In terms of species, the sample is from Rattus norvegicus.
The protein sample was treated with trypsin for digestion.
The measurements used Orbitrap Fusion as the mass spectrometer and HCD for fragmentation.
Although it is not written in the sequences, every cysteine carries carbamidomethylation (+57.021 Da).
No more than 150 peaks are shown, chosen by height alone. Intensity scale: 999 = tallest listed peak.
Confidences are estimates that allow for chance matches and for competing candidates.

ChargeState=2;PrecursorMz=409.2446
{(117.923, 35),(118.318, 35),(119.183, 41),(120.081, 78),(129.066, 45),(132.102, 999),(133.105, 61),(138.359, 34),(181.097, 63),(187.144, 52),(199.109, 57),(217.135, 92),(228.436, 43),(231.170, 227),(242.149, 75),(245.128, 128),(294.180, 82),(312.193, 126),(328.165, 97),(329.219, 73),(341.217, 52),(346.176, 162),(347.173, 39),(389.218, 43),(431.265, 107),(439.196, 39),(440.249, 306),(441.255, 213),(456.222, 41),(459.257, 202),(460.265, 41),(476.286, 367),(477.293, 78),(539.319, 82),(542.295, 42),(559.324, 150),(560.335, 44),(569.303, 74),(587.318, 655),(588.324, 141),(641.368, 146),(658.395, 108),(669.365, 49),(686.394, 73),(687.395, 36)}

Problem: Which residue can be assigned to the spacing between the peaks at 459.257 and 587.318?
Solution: Measured gap 128.061 versus residue mass 128.059: a match to glutamine (Q).

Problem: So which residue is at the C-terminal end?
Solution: L/I, that is, leucine or isoleucine.

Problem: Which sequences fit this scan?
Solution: FPTLQVL (confidence 0.95)

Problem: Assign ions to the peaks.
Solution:
132.102  y1
231.170  y2
245.128  b2
346.176  b3
459.257  b4
587.318  b5
341.217  y3-H2O
328.165  b3-H2O
569.303  b5-H2O
669.365  b6-NH3
217.135  a2
431.265  a4
559.324  a5
181.097  internal-PT-H2O
199.109  internal-PT
242.149  internal-LQ
294.180  internal-PTL-H2O
312.193  internal-PTL
440.249  internal-PTLQ
539.319  internal-PTLQV
120.081  immonium F
133.105  y1 iso1
588.324  b5 iso1

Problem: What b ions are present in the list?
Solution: b2, b3, b4 and b5.